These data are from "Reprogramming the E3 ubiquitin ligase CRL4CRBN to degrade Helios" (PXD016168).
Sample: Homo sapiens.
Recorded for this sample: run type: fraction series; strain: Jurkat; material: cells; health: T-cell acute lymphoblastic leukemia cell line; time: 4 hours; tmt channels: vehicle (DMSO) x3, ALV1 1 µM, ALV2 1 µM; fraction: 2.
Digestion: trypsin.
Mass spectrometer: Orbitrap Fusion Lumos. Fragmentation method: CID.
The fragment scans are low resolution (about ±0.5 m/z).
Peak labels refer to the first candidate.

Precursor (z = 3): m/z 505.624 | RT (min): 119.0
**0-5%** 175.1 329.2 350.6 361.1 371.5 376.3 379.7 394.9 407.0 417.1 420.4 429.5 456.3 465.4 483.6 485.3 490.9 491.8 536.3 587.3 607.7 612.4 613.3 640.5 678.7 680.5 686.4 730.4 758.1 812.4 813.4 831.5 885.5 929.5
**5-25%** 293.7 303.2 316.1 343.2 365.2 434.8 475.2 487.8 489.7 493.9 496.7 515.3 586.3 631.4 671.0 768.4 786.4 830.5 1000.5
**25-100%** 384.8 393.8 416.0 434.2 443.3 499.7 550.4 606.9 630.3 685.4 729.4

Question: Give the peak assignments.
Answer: 434.2 b6-H2O 2+, 630.3 y5, 416.0 y7 2+, 393.8 b5 2+, 550.4 b8 2+, 606.9 b9 2+, 499.7 parent-H2O 3+, 443.3 b6 2+, 685.4 b4, 729.4 y6, 384.8 b5-H2O 2+, 343.2 b4 2+, 586.3 b3, 303.2 y2, 830.5 y7, 515.3 y4, 631.4 y5 isotope, 365.2 y6 2+, 786.4 b5, 768.4 b5-H2O, 1000.5 b7, 671.0 b10 2+, 465.4 y8 2+, 175.1 y1, 361.1 b1, 491.8 b7-H2O 2+, 730.4 y6 isotope, 613.3 y5-NH3, 831.5 y7 isotope, 686.4 b4 isotope, 612.4 y5-H2O, 587.3 b3 isotope, 929.5 y8, 885.5 b6

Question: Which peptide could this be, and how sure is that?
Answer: (tmt)-MPQVTVDVLQR
Assignment confidence: near certain, 99%

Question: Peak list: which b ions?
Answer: b1, b3, b4, b5, b6, b7, b8, b9 and b10.